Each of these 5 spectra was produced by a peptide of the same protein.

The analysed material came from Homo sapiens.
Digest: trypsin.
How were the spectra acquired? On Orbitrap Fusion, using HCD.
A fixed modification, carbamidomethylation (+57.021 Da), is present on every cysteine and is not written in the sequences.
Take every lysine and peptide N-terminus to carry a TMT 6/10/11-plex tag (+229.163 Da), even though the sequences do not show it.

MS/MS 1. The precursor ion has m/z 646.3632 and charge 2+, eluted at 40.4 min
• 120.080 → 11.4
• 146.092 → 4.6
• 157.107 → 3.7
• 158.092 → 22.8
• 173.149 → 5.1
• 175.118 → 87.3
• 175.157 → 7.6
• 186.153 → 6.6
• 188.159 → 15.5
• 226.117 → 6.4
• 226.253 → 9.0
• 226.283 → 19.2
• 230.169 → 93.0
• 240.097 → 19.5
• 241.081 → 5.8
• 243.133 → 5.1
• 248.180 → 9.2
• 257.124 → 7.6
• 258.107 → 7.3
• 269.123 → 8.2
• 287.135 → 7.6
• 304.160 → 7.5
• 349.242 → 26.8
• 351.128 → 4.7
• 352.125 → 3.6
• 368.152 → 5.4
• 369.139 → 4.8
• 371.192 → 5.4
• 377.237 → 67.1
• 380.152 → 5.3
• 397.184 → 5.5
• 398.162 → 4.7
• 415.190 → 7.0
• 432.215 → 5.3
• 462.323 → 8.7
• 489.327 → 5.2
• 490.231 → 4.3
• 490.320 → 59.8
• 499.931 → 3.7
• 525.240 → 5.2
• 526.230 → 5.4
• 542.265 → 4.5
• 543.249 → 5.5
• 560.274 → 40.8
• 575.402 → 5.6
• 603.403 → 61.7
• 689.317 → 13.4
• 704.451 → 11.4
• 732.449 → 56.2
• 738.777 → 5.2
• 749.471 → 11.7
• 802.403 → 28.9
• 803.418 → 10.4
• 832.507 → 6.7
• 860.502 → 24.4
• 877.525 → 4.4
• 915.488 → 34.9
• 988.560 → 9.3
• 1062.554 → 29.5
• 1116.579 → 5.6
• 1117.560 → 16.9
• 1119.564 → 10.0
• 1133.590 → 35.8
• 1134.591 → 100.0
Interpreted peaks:
ion	m/z
immonium F	120.08
y1-H2O	157.11
y1-NH3	158.09
y1	175.12
intact tag	230.17
internal-EQ-H2O	240.10
internal-LE	243.13
internal-QQ	257.12
internal-EQ	258.11
y2-NH3	287.14
y2	304.16
a1	349.24
internal-LEQ	371.19
b1	377.24
y3-NH3	415.19
y3	432.22
a2	462.32
b2	490.32
y4-H2O	542.27
y4-NH3	543.25
y4	560.27
a3	575.40
b3	603.40
y5	689.32
a4	704.45
b4	732.45
y6	802.40
a5	832.51
b5	860.50
y7	915.49
b6	988.56
Sequence: FILEQQER
Match confidence: very high

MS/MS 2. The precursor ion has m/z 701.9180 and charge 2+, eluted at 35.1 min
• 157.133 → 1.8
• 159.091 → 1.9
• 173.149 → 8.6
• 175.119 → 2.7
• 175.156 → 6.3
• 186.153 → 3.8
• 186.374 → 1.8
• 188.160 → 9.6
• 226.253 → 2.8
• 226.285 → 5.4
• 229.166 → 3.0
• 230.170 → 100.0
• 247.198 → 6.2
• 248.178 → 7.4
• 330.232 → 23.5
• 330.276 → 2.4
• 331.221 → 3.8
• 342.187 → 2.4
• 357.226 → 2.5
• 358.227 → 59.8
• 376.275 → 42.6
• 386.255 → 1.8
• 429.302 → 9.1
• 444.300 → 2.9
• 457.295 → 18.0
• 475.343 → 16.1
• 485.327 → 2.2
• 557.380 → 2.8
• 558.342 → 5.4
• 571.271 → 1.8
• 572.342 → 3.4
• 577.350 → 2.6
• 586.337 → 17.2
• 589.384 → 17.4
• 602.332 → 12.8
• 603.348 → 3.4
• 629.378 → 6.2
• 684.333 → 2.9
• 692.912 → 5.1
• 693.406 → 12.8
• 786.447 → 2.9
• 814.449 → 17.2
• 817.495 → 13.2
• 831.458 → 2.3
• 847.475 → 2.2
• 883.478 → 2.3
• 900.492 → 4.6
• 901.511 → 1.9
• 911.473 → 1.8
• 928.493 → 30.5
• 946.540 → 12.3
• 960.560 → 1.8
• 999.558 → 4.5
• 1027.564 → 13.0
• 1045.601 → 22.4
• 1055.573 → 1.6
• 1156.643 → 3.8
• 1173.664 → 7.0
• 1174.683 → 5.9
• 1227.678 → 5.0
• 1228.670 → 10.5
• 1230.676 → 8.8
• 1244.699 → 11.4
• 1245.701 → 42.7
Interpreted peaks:
ion	m/z
intact tag	230.17
a1	330.23
b1	358.23
y1	376.28
a2	429.30
b2	457.30
y2	475.34
a3	558.34
b3	586.34
y3	589.38
b4-NH3	684.33
p-H2O^2+	692.91
p-NH3^2+	693.41
b5	814.45
y5	817.50
a6	900.49
b6-NH3	911.47
b6	928.49
y6	946.54
a7	999.56
b7	1027.56
y7	1045.60
Sequence: QVEDLNVK
Match confidence: very high

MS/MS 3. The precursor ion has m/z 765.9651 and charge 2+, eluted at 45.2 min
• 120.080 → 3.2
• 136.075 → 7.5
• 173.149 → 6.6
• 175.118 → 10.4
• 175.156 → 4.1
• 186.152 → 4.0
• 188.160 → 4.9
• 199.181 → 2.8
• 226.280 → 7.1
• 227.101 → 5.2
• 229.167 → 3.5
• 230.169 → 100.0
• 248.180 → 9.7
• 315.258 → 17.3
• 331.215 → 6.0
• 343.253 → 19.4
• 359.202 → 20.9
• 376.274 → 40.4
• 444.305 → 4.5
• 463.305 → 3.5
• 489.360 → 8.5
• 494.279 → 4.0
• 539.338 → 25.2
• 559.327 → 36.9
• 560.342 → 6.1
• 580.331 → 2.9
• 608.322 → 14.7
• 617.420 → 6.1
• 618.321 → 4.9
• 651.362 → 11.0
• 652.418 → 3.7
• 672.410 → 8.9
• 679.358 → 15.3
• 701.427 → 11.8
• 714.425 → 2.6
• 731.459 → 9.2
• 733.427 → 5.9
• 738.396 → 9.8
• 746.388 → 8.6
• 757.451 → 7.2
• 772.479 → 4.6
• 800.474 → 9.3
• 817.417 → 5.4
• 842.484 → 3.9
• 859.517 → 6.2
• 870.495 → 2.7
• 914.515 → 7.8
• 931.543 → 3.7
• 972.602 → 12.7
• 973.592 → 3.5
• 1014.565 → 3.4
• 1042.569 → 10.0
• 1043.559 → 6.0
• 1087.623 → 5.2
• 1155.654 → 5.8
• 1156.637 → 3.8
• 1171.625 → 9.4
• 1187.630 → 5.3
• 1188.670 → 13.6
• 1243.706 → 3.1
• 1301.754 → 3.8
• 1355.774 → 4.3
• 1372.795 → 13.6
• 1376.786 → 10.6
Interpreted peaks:
ion	m/z
intact tag	230.17
a1	315.26
b1	343.25
y1	376.27
b2	444.31
y2	489.36
b3	559.33
y3	617.42
b4	672.41
y4	731.46
p-NH3^2+	757.45
a5	772.48
b5	800.47
y5-NH3	842.48
y5	859.52
b6	914.52
y6	972.60
b7	1042.57
y7	1087.62
b8	1155.65
y8	1188.67
Sequence: ITDLQNQLK
Match confidence: very high

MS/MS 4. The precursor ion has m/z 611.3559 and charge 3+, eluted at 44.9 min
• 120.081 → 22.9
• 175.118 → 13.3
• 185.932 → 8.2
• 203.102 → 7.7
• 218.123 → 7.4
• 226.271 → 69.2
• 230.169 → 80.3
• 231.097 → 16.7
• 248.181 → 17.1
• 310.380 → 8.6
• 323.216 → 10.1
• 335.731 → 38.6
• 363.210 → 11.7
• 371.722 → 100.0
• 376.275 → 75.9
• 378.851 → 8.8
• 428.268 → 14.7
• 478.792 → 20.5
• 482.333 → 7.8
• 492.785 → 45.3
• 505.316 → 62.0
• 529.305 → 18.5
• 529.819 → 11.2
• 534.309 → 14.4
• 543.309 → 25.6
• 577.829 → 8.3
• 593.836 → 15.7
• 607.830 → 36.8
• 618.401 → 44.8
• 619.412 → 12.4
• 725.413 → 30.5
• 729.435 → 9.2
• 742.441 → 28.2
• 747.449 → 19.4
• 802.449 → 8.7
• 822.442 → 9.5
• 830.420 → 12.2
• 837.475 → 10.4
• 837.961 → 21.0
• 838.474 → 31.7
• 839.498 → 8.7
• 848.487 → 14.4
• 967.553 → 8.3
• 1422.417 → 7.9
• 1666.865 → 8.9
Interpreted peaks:
ion	m/z
internal-ET-CO	203.10
intact tag	230.17
internal-ET	231.10
b4-NH3^2+	363.21
b4^2+	371.72
y1	376.28
b5^2+	428.27
b6^2+	492.79
y2	505.32
b7-H2O^2+	534.31
b7^2+	543.31
b8^2+	607.83
y3	618.40
b4-NH3	725.41
y4-H2O	729.44
b4	742.44
y4	747.45
y5	848.49
Sequence: RIQDLETELEK
Match confidence: very high

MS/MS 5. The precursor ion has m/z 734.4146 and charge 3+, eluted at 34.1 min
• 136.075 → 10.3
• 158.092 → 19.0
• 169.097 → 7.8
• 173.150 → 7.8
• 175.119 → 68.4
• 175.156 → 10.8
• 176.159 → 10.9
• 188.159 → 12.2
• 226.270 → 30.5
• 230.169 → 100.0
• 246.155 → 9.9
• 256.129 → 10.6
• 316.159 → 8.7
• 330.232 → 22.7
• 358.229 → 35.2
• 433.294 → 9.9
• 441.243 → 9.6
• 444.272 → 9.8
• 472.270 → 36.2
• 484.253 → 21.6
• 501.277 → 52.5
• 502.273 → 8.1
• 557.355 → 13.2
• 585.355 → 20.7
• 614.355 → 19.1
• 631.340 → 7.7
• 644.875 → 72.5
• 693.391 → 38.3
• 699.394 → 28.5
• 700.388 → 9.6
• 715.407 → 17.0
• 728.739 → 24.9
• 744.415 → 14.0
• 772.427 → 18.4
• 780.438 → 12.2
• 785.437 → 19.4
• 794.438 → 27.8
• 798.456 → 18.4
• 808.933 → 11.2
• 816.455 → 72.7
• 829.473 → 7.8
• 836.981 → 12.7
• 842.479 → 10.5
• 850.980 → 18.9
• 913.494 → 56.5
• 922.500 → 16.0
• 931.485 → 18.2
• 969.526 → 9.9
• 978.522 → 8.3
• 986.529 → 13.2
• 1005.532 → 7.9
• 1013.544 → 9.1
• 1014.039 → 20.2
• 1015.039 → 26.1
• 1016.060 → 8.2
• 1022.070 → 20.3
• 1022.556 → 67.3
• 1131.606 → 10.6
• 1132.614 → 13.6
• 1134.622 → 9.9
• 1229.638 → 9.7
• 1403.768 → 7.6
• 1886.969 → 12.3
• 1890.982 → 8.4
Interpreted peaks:
ion	m/z
y1-NH3	158.09
internal-PA	169.10
y1	175.12
intact tag	230.17
y2	246.16
internal-PAS	256.13
y3-NH3	316.16
a1	330.23
b1	358.23
internal-NLNV	441.24
a2	444.27
b2	472.27
y5-NH3	484.25
y5	501.28
a3	557.36
b3	585.36
y6	614.36
y10^2+	644.88
b8^2+	693.39
b4	699.39
y7	715.41
p-NH3^3+	728.74
b10-H2O^2+	785.44
b10^2+	794.44
b5	798.46
y13^2+	808.93
y8	816.46
b11-NH3^2+	842.48
b11^2+	850.98
b6	913.49
y15^2+	922.50
y9	931.49
b14-H2O^2+	969.53
b15-NH3^2+	1005.53
y11	1403.77
Sequence: QNLNVDKDTTLPASAR
Match confidence: very high

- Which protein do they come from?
  Hyaluronan mediated motility receptor (HMMR, O75330).

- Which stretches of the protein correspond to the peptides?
  QNLNVDKDTTLPASAR (52-67), RIQDLETELEK (104-114), QVEDLNVK (285-292), FILEQQER (325-332), ITDLQNQLK (537-545).

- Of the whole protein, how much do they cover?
  52 of its 724 residues (7%).